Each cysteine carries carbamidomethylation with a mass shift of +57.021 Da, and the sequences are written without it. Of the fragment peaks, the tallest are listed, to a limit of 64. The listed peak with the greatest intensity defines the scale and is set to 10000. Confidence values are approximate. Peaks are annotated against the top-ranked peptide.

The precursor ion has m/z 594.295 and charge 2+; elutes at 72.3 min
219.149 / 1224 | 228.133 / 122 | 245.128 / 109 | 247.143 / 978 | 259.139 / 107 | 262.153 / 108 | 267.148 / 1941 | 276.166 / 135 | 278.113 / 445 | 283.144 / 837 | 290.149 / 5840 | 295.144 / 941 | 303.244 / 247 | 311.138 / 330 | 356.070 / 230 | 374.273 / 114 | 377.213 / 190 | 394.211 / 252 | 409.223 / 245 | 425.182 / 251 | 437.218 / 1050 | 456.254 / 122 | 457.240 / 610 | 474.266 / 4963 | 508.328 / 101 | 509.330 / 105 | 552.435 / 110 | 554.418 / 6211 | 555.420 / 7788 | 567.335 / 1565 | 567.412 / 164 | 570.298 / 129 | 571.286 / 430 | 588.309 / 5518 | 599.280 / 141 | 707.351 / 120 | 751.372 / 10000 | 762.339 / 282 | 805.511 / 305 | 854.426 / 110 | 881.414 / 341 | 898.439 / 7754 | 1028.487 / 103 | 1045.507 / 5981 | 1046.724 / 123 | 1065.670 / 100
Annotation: {"y2": 276.166, "y3": 377.213, "y4": 474.266, "y5": 588.309, "y6": 751.372, "y7": 898.439, "y8": 1045.507, "b2": 290.149, "b3": 437.218, "y2-NH3": 259.139, "y4-H2O": 456.254, "y4-NH3": 457.240, "y5-H2O": 570.298, "y5-NH3": 571.286, "y7-NH3": 881.414, "y8-NH3": 1028.487, "a2": 262.153, "a3": 409.223, "int(FF-CO)": 267.148, "int(YN)": 278.113, "int(FY-CO)": 283.144, "int(FF)": 295.144, "int(FY)": 311.138, "int(FYN)": 425.182}
Ranked matches:
- [Carbamyl]-VFFYNPTTR, 0.99
Formula: C56H78N14O15
Calculated monoisotopic mass: 1186.5771 Da
Matched intensity: 70%
Bonds covered: 7 of 8
Protein match: Transcription elongation regulator 1 (TCERG1, O14776)
Taxon: Homo sapiens
Measured neutral mass: 1186.575 Da
Order not fixed by the main ion series: T8-R9

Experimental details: Organism(s): Homo sapiens. BT-474 cell lysates digested; full proteome fractionated by hydrophilic strong anion exchange (24 fractions) and phosphopeptides enriched and fractionated (4 fractions); LC-MS/MS on a Q Exactive. Sample conditions: strain: BT-474; material: cultured breast cancer cells; extract: full proteome, hydrophilic strong anion exchange fractionation; fraction: 3. Digest: trypsin. Ion dissociation was performed by HCD.